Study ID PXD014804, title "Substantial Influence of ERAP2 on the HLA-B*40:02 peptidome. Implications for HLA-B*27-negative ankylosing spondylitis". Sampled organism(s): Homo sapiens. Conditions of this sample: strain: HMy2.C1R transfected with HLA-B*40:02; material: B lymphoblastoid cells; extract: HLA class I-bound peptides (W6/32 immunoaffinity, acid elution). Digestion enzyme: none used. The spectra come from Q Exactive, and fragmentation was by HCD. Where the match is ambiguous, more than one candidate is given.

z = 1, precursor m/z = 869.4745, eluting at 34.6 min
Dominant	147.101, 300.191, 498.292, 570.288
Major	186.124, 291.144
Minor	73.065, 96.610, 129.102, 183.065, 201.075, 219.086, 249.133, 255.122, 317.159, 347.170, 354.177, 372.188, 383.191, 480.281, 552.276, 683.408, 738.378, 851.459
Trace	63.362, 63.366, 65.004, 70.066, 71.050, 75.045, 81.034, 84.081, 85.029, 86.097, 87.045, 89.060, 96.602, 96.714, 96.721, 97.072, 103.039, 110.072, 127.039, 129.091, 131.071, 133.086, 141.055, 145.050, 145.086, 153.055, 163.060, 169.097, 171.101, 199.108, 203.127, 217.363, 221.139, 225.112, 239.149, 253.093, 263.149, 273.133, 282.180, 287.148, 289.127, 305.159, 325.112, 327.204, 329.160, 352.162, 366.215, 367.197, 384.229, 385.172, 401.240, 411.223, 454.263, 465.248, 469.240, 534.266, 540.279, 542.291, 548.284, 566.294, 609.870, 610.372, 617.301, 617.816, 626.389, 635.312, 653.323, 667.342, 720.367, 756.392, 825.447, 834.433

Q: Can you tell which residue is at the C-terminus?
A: That is leucine or isoleucine (L/I).

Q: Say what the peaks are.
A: y3 +PAL at 300.191 | y4 +T at 401.240 | y5 +P at 498.292 | y6 +K at 626.389 | y7 +G at 683.408 | b4 at 372.188 | b5 +P at 469.240 | b6 +T at 570.288 | b7 +P at 667.342 | b8 +A at 738.378 | y3-H2O at 282.180 | y5-H2O at 480.281 | b4-H2O at 354.177 | b6-H2O at 552.276 | b8-H2O at 720.367 | a6 at 542.291 | parent-H2O at 851.459 | int. KPT at 327.204 | int. PTPA at 367.197 | Imm-P at 70.066 | Imm-K-NH3 at 84.081 | Imm-L/I at 86.097

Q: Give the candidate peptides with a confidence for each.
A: GEGKPTPAL
Confidence: very strong, 99%

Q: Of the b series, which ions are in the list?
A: b4, b5, b6, b7 and b8.